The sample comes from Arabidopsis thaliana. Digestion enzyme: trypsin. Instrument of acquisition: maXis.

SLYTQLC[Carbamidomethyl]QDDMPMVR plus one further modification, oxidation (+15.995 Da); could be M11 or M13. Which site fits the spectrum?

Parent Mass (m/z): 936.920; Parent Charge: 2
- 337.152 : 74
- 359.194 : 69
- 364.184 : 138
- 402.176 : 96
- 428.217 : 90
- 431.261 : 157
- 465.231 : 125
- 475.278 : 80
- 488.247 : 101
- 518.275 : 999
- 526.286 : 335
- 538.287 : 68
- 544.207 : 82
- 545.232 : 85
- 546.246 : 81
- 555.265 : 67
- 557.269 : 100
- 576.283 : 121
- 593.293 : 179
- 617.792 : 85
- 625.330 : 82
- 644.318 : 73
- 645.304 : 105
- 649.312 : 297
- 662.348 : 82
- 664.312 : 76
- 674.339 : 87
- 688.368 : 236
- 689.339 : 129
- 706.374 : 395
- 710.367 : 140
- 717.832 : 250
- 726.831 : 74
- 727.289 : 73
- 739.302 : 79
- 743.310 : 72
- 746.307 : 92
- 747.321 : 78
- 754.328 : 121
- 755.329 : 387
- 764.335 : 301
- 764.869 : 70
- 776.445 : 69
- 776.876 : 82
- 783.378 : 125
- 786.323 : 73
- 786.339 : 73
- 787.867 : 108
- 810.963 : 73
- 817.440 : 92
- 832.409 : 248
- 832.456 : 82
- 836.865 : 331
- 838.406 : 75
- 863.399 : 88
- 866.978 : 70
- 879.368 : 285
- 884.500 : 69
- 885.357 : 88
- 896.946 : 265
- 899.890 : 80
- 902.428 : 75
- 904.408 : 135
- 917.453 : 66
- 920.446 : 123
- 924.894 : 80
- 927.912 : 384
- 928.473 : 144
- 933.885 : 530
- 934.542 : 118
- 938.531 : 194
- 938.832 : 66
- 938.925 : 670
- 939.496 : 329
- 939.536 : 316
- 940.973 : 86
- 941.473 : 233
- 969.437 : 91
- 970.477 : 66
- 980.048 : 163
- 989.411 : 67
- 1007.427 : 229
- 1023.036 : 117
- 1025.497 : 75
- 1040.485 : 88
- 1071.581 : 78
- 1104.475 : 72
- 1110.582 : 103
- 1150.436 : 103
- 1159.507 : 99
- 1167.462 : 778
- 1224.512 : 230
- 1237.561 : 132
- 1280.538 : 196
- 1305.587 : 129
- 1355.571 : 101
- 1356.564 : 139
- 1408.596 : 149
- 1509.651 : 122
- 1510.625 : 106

The residue carrying it is M13: SLYTQLC[Carbamidomethyl]QDDMPM[Oxidation]VR. M13 accounts for y4 at 518.275 and b11 at 1355.571, which M11 cannot do.

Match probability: 0.99
Ion assignments: 518.275 [y4], 1167.462 [y9], 706.374 [b6], 755.329 [y12++], 927.912 [precursor-H2O++], 836.865 [y13++], 764.335 [y6], 649.312 [y5], 879.368 [y7], 688.368 [b6-H2O], 1224.512 [b10], 1007.427 [y8], 1280.538 [y10], 593.293 [b5], 1408.596 [y11], 1356.564 [b11 M+1], 364.184 [b3], 689.339 [b6-NH3], 465.231 [b4], 1509.651 [y12], 1150.436 [y9-NH3], 1355.571 [b11], 747.321 [y6-NH3], 989.411 [y8-H2O]